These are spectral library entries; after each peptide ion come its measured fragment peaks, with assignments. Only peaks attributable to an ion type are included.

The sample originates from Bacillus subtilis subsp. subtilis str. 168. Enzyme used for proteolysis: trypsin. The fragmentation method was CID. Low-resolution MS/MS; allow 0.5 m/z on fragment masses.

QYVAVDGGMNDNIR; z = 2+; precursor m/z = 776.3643
292.18;2.4[b2] 374.20;8.5[b3-NH3] 391.20;6.6[b3] 392.34;1.8[b3 13C]
402.29;2.1[y3] 444.40;2.9[b4-H2O] 445.24;15.7[b4-NH3] 446.28;3.0[b4-NH3 13C]
462.29;3.7[b4] 517.36;3.8[y4] 543.35;2.8[b5-H2O] 544.31;6.5[b5-NH3]
545.40;2.6[b5-NH3 13C] 561.42;4.9[b5] 562.50;1.4[b5 13C] 581.51;4.0[y11++]
631.25;12.5[y5] 658.35;5.4[b6-H2O] 676.32;4.7[b6] 677.40;2.0[b6 13C]
762.35;3.1[y6] 763.47;1.2[y6 13C] 767.65;100.0[parent-H2O++] 819.37;7.0[y7]
820.52;2.2[y7 13C] 876.49;27.3[y8] 877.47;7.3[y8 13C] 921.46;2.1[b9]
973.54;2.5[y9-H2O] 974.52;3.0[y9-NH3] 975.47;1.4[y9-NH3 13C] 991.49;48.7[y9]
992.54;18.3[y9 13C] 1090.57;15.8[y10] 1091.59;6.0[y10 13C] 1150.58;1.5[b11]
1161.64;15.7[y11] 1162.70;7.4[y11 13C] 1260.73;8.9[y12] 1261.82;4.9[y12 13C]
How sure: confident, 99%